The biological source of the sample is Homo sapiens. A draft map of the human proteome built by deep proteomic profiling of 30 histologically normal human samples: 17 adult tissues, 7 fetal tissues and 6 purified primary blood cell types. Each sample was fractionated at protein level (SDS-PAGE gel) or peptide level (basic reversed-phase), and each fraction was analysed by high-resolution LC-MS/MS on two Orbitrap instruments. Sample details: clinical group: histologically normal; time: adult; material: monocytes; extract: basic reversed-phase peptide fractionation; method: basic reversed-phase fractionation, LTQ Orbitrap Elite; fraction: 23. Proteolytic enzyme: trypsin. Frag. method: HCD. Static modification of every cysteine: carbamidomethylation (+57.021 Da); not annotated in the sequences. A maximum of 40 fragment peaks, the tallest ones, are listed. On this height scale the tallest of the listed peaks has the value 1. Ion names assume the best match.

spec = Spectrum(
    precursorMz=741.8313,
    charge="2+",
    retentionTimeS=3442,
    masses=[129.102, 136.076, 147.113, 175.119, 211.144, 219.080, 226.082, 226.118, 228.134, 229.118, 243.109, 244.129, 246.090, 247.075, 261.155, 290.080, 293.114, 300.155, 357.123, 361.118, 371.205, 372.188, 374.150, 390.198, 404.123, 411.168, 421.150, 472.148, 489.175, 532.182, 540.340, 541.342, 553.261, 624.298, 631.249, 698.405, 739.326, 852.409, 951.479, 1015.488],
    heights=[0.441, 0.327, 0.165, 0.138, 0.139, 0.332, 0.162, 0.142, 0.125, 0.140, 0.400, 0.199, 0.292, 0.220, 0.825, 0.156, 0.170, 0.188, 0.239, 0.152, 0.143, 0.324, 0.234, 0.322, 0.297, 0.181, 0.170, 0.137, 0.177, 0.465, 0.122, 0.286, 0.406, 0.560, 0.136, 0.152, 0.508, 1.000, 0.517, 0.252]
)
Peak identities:
mz,ion
147.113,y1
261.155,y2
390.198,y3
553.261,y4
624.298,y5
739.326,y6
852.409,y7
951.479,y8
290.080,b2
404.123,b3
532.182,b4
631.249,b5
129.102,y1-18
244.129,y2-17
372.188,y3-18
228.134,QV internal
229.118,LD internal
243.109,NQ internal
246.090,MN internal
293.114,YE internal
300.155,LDA internal
374.150,MNQ internal
136.076,immonium Y
Sequence: [Carbamyl]-DMNQVLDAYENK
Conf.: 99%
Modified residues: carbamylation on the N-terminus; Explained intensity: 72%; Backbone bonds with an ion: 10 of 11; Organism: Homo sapiens; Measured neutral mass: 1481.648 Da; Order taken from the database: D1-M2